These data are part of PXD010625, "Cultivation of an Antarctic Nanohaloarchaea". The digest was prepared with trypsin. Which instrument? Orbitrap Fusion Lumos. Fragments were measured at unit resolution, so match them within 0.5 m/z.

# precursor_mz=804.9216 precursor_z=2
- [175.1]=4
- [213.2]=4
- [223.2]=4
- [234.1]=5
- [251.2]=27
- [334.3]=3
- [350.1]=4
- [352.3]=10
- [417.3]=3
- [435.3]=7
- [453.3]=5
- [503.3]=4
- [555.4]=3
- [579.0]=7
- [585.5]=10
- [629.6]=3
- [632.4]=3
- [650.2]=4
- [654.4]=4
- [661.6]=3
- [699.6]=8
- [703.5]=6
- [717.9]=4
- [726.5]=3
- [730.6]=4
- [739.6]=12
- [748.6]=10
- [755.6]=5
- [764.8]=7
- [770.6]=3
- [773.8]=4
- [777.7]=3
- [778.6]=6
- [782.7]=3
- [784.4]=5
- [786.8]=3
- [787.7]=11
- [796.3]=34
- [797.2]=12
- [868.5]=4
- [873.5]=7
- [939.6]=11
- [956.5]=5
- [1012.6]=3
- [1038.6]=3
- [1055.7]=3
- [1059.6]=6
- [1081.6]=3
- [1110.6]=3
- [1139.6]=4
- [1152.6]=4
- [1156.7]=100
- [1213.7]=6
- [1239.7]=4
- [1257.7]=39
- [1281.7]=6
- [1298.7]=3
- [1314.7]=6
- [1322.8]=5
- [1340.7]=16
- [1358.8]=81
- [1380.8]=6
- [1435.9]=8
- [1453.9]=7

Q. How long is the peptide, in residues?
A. The peptide is 14 residues long.

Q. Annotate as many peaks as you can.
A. {"y1": 175.1, "y4": 503.3, "y5": 632.4, "y6": 703.5, "y8": 873.5, "y9": 1059.6, "y10": 1156.7, "y10++": 579.0, "y11": 1257.7, "y11++": 629.6, "y12": 1358.8, "y13++": 748.6, "b2": 251.2, "b3": 352.3, "b4": 453.3, "y7-H2O": 784.4, "y10-NH3": 1139.6, "y11-H2O": 1239.7, "y12-H2O": 1340.7, "y13-H2O++": 739.6, "b3-H2O": 334.3, "b4-H2O": 435.3, "a2": 223.2, "precursor-H2O++": 796.3}

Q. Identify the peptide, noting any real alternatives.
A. LHTTPE(+57.02)AVAELNTR (confidence 90%)

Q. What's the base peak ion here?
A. Peak m/z 1156.7 -> y10: the last 10 residues (PEAVAELNTR), charge 1+.

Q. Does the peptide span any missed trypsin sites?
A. Zero.